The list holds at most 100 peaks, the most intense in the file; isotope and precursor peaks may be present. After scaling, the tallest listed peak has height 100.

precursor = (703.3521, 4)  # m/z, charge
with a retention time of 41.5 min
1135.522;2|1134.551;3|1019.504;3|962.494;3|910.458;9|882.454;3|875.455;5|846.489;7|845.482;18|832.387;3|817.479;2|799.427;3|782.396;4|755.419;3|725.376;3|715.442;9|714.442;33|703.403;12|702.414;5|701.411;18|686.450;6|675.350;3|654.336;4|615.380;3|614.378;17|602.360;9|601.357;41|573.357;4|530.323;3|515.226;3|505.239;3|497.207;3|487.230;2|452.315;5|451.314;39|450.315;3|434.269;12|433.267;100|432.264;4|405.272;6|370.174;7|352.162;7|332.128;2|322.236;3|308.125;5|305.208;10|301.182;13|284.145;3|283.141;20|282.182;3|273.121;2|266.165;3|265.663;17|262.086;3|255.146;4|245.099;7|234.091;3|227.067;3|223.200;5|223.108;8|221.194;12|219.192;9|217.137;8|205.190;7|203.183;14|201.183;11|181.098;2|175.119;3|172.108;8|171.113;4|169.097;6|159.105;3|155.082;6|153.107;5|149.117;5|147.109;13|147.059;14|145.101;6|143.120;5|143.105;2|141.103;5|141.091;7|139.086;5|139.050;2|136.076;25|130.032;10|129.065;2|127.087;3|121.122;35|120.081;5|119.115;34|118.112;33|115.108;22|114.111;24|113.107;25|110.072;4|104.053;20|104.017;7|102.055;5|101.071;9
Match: [iTRAQ8plex]-QPAIMPGQSYGLEDGSC[Propionamide]SYK[iTRAQ8plex] - 0.90
Elemental formula: C108[13C]14H192N30[15N]2O39S2; Calculated monoisotopic mass: 2809.3876 Da; Precursor mass error: -3.0 ppm; Intensity explained: 66%; Cleavages seen: 11 of 19; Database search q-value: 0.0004; Observed mass: 2809.379 Da; Order taken from the database: P6-D14
Annotated peaks: 451.31 is y1; 614.38 is y2; 701.41 is y3; 875.46 is y4; 962.49 is y5; 1019.50 is y6; 433.27 is b1; 530.32 is b2; 601.36 is b3; 714.44 is b4; 845.48 is b5; 405.27 is a1; 573.36 is a3; 686.45 is a4; 127.09 is PG-28 internal; 141.10 is PA-28 internal; 155.08 is PG internal; 169.10 is PA internal; 171.11 is GL internal; 234.09 is SC[Propionamide]-28 internal; 262.09 is SC[Propionamide] internal; 282.18 is PAI internal; 283.14 is PGQ internal; 308.13 is SYG internal; 101.07 is immonium Q; 102.06 is immonium E; 104.05 is immonium M; 136.08 is immonium Y; 113.11 is tag reporter; 114.11 is tag reporter; 115.11 is tag reporter; 118.11 is tag reporter; 119.12 is tag reporter; 121.12 is tag reporter; 284.15 is PGQ internal iso1; 434.27 is b1 iso1; 452.32 is y1 iso1; 602.36 is b3 iso1; 615.38 is y2 iso1; 702.41 is y3 iso1; 715.44 is b4 iso1; 846.49 is b5 iso1

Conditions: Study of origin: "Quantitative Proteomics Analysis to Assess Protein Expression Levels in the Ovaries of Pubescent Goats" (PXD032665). In terms of species, the sample is from Capra hircus. Recorded for this sample: strain: Anhui white goat; material: ovary; itraq mix: prepubertal and pubertal ovaries. The protease used was trypsin. Instrument = Q Exactive HF.